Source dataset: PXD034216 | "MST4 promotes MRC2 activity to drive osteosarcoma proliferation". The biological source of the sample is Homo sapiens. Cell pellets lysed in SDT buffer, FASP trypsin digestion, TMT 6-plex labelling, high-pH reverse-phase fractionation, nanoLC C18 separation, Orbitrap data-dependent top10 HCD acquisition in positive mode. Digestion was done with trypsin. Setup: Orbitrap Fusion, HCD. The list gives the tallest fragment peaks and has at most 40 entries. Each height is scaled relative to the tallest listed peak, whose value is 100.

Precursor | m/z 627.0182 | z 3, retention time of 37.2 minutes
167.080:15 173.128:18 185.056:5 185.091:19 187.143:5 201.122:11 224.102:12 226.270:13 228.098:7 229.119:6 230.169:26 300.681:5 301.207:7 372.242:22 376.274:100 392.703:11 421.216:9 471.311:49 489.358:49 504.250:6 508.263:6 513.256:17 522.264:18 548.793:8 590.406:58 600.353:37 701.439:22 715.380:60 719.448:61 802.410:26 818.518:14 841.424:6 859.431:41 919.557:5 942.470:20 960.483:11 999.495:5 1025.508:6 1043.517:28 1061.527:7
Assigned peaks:
  376.274 y1 +K(+229.16)
  489.358 y2 +I
  590.406 y3 +T
  719.448 y4 +E
  818.518 y5 +V
  919.557 y6 +T
  301.207 b1 +(+229.16)-A
  372.242 b2 +A
  471.311 b3 +V
  600.353 b4 +E
  715.380 b5 +D
  802.410 b6 +S
  859.431 b7 +G
  960.483 b8 +T
  1061.527 b9 +T
  701.439 y4-H2O
  841.424 b7-H2O
  942.470 b8-H2O
  1043.517 b9-H2O
  173.128 int TV-CO
  201.122 int TV
  229.119 int VE
  230.169 intact tag
Proposed peptide: (+229.16)-AAVEDSGTTVETIK(+229.16) (99%)
Precursor error: -1.3 ppm
Share of listed intensity explained: 80%
Bond coverage: 13 of 13
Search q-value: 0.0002
Source protein: E3 ubiquitin-protein ligase BRE1A (RNF20, Q5VTR2)
Protein positions: 23-36
Measured neutral mass: 1878.033 Da